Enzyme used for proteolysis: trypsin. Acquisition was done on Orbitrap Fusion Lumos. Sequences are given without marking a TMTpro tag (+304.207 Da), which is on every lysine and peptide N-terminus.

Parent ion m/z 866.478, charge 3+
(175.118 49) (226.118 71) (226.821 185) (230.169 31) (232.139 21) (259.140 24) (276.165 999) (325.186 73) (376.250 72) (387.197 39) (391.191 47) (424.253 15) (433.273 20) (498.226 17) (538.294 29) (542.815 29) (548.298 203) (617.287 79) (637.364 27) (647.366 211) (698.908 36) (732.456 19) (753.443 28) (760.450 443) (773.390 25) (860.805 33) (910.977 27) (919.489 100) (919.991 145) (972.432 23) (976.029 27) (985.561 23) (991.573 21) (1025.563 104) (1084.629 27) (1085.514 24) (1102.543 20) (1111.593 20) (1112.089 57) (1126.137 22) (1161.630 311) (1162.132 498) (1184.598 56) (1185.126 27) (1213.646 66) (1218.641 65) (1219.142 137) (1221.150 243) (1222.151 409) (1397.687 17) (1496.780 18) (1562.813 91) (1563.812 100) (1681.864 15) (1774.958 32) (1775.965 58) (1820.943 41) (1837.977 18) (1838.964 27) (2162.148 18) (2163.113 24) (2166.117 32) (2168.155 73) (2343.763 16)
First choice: AGDVIPQVVNVVLSERPEDTR (very high)
Elemental formula: C106[13C]7H190N30[15N]2O37
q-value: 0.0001
Assigned peaks:
(175.118 49)(y1) (226.118 71)(internal PQ) (226.821 185)(n/a) (230.169 31)(n/a) (232.139 21)(n/a) (259.140 24)(y2-NH3) (276.165 999)(y2) (325.186 73)(internal PQV) (376.250 72)(b1) (387.197 39)(y6 2+) (391.191 47)(y3) (424.253 15)(internal PQVV) (433.273 20)(b2) (498.226 17)(internal RPED) (538.294 29)(internal PQVVN) (542.815 29)(n/a) (548.298 203)(b3) (617.287 79)(y5) (637.364 27)(internal PQVVNV) (647.366 211)(b4) (698.908 36)(n/a) (732.456 19)(a5) (753.443 28)(n/a) (760.450 443)(b5) (773.390 25)(y6) (860.805 33)(prec-NH3 3+) (910.977 27)(y16-NH3 2+) (919.489 100)(y16 2+) (919.991 145)(y16 2+ isotope) (972.432 23)(y8-NH3) (976.029 27)(y17 2+) (985.561 23)(b7) (991.573 21)(n/a) (1025.563 104)(y18 2+) (1084.629 27)(b8) (1085.514 24)(y9-NH3) (1102.543 20)(y9) (1111.593 20)(y20 2+) (1112.089 57)(n/a) (1126.137 22)(n/a) (1161.630 311)(b19 2+) (1162.132 498)(b19 2+ isotope) (1184.598 56)(n/a) (1185.126 27)(n/a) (1213.646 66)(n/a) (1218.641 65)(n/a) (1219.142 137)(n/a) (1221.150 243)(n/a) (1222.151 409)(n/a) (1397.687 17)(y12-NH3) (1496.780 18)(n/a) (1562.813 91)(n/a) (1563.812 100)(n/a) (1681.864 15)(n/a) (1774.958 32)(n/a) (1775.965 58)(n/a) (1820.943 41)(y16-NH3) (1837.977 18)(y16) (1838.964 27)(n/a) (2162.148 18)(n/a) (2163.113 24)(n/a) (2166.117 32)(n/a) (2168.155 73)(n/a) (2343.763 16)(n/a)